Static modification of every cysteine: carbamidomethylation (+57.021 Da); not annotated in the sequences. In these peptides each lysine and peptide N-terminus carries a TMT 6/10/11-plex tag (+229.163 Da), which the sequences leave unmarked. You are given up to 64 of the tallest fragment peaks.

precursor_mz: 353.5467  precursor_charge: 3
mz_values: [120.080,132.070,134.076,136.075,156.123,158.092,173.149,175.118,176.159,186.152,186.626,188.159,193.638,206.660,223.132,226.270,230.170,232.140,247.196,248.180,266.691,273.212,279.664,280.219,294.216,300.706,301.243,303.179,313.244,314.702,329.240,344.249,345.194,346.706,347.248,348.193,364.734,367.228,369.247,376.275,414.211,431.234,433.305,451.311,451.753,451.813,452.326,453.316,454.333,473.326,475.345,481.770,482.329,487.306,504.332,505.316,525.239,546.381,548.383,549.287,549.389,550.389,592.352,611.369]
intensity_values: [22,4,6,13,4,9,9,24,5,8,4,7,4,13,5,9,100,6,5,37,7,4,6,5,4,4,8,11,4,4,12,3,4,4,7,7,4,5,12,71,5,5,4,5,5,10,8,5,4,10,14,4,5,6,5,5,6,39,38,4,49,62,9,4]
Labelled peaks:
175.118,y1 +R
232.140,y2 +G
303.179,y3 +A
431.234,y4 +Q
193.638,b1^2+ +R
314.702,b3^2+ +IE
158.092,y1-NH3
414.211,y4-NH3
482.329,b2-NH3
611.369,b3-NH3
230.170,intact tag
Proposed peptide: RIEQAGR - 90%
Modifications: only the fixed ones; Elemental formula: C41[13C]4H80N15[15N]O13; Theoretical neutral mass: 1057.6195 Da; Error: -1.2 ppm; Intensity explained: 22%; Backbone bonds with an ion: 5 of 6; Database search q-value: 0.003; Observed mass: 1057.618 Da; Residues whose order the peaks leave open: I2-E3

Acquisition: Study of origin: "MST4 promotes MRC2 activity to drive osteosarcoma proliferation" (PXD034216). Sample source (organism): Homo sapiens. Sample details: strain: SaOS-2; material: osteosarcoma cells; tmt mix: MST4 overexpression and empty vector control, three replicates each. Digestion of the proteins employed trypsin. The measurements used Orbitrap Fusion as the mass spectrometer and HCD for fragmentation.